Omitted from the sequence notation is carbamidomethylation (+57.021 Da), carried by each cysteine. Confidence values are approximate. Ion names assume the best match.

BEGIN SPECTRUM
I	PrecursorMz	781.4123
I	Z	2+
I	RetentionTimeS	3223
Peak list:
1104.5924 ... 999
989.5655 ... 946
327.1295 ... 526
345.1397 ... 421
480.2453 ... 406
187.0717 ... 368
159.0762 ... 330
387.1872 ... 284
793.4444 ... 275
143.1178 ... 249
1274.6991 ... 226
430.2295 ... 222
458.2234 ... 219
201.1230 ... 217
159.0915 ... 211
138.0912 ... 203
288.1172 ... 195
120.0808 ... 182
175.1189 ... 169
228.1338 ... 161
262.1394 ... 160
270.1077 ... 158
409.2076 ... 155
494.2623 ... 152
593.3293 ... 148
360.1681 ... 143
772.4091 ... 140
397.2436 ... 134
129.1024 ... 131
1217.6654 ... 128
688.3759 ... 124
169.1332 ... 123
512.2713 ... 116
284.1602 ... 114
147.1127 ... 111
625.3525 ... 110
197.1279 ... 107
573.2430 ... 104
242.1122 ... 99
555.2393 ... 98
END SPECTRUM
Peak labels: 147.1127: y1, 262.1394: y2, 409.2076: y3, 480.2453: y4, 593.3293: y5, 793.4444: y7, 989.5655: y9, 1104.5924: y10, 1217.6654: y11, 1274.6991: y12, 688.3759: y13²⁺, 187.0717: b2, 288.1172: b3, 345.1397: b4, 458.2234: b5, 129.1024: y1-H2O, 270.1077: b3-H2O, 327.1295: b4-H2O, 555.2393: b6-H2O, 159.0762: a2, 430.2295: a5, 772.4091: precursor-H2O²⁺, 169.1332: internal-PV-CO, 197.1279: internal-PV, 201.1230: internal-SL, 284.1602: internal-PVS, 387.1872: internal-TGID, 397.2436: internal-PVSL, 120.0808: immonium F
First choice: DATGIDPVSLIAFDK
Probability correct: 99%
Alternatives: none found
Modified residues: none; Monoisotopic mass: 1560.8035 Da; Error: +4.2 ppm; Explained intensity: 82%; Backbone bonds with an ion: 11 of 14; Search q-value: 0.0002; Stretches of unproven order: D1-A2, P7-V8, S9-L10

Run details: Recorded for this sample: method: data-dependent acquisition. Digested with trypsin. Spectra were acquired by HCD fragmentation.